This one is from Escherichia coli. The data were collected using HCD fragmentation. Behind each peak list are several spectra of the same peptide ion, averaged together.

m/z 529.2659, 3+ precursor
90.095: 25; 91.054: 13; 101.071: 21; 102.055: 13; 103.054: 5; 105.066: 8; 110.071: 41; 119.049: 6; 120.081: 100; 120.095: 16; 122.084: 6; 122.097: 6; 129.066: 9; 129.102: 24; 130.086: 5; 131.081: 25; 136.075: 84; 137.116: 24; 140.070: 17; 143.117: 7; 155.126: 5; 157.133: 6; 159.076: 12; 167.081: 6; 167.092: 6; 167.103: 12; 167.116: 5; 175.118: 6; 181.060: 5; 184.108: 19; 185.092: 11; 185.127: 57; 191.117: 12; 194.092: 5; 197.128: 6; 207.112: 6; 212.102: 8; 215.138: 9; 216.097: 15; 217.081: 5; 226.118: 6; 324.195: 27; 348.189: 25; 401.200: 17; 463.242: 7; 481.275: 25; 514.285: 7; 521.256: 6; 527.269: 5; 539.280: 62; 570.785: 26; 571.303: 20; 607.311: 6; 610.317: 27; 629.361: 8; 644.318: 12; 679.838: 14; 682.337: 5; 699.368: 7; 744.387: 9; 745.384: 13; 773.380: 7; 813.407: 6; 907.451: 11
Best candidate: R[Label:13C(6)15N(4)]IGSDAYNQGLSER[Label:13C(6)15N(4)]
Match probability: 99%
Alternative assignments: none in contention
Molecular formula: C52[13C]12H104N14[15N]8O24
Theoretical neutral mass: 1584.7759 Da
Bond coverage: 8 of 13
Protein match: Outer membrane protein A (ompA, P0A910)
Position in protein: 263-276
Protein's organism: Escherichia coli
Peak annotations: y(1) at 185.127 | y(3) at 401.200 | y(4) at 514.285 | y(5) at 571.303 | y(6) at 699.368 | y(7) at 813.407 | b(5) at 539.280 | b(6) at 610.317 | b(7) at 773.380 | y(1)-H2O at 167.116 | y(6)-NH3 at 682.337 | a(7) at 745.384 | imm. Q at 101.071 | imm. E at 102.055 | imm. Y at 136.075